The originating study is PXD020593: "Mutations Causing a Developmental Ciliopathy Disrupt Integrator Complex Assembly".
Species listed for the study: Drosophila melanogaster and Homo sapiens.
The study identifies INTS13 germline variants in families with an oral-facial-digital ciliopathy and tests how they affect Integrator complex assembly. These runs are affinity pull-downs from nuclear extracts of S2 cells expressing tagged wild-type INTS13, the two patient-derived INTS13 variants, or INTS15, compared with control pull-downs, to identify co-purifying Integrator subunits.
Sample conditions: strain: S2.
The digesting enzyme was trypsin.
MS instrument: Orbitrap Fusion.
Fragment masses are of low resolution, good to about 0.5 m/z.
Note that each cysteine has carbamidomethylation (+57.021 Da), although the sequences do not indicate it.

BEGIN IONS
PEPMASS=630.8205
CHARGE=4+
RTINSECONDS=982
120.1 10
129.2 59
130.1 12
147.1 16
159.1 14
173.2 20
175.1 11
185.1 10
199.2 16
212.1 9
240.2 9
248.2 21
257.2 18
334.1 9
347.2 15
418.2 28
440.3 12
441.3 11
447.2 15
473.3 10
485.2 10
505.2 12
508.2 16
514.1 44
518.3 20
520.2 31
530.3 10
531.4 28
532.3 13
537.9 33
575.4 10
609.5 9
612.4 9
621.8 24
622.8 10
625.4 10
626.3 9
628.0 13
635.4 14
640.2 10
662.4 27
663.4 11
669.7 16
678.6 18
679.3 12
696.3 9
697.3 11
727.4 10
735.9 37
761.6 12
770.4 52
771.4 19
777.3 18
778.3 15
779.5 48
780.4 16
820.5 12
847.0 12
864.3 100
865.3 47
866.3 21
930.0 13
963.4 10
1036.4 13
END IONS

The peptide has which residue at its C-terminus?
That is lysine (K).

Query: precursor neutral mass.
Subtract 1.00728 from the m/z and multiply the result by 4: 2519.253 Da.

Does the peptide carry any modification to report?
None.

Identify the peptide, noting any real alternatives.
* KKPNLDKESNDSNSVSDMLAVTK: confident, 99%

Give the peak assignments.
b2(2+) or y1-H2O 129.2
y1 147.1
b2-NH3 240.2
y2 248.2
b2 257.2
y3 347.2
y4 418.2
b14(3+) 520.2
y5 531.4
y5 13C 532.3
b11(2+) 635.4
y6 662.4
y6 13C 663.4
b6 696.3
b13(2+) 735.9
b14-H2O(2+) 770.4
y7 777.3
b14(2+) 779.5
y8 864.3
y8 13C 865.3
b17(2+) 930.0
y9 963.4

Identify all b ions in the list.
b2, b6, b11, b13, b14 and b17.